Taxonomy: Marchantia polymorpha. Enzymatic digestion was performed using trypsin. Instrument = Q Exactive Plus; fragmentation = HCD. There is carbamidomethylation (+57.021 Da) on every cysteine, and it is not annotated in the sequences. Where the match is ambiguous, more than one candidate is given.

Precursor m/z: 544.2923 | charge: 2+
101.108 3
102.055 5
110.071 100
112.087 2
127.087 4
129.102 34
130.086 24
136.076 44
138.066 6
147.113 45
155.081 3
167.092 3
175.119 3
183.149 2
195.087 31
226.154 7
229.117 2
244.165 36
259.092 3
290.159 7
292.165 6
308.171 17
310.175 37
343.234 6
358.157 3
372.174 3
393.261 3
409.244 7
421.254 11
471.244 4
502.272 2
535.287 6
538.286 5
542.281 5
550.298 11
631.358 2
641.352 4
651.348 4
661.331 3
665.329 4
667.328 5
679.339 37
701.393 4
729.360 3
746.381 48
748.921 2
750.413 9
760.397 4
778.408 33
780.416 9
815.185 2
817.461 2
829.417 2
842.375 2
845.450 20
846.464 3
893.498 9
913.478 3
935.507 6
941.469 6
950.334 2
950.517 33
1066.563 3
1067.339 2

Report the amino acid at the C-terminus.
That is lysine (K).

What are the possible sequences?
HGLIEEVYK, confident

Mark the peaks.
101.108 Imm-K; 102.055 Imm-E; 110.071 Imm-H; 129.102 y1-H2O; 130.086 y1-NH3; 136.076 Imm-Y; 147.113 y1; 167.092 a2; 195.087 b2; 229.117 EV internal; 259.092 EE internal; 290.159 b3-H2O; 292.165 y2-H2O; 308.171 b3; 310.175 y2; 358.157 EEV internal; 372.174 IEE internal; 393.261 a4; 409.244 y3; 421.254 b4; 471.244 b8^2; 535.287 parent-H2O^2; 538.286 y4; 550.298 b5; 651.348 a6; 661.331 b6-H2O; 667.328 y5; 679.339 b6; 750.413 a7; 760.397 b7-H2O; 778.408 b7; 780.416 y6; 893.498 y7; 913.478 a8; 941.469 b8; 950.517 y8
Likely co-fragmented peptide: RYPTLDVPK, 2+, precursor 544.81. Ions: 244.165 y2; 343.234 y3; 631.358 b5; 746.381 b6; 845.450 b7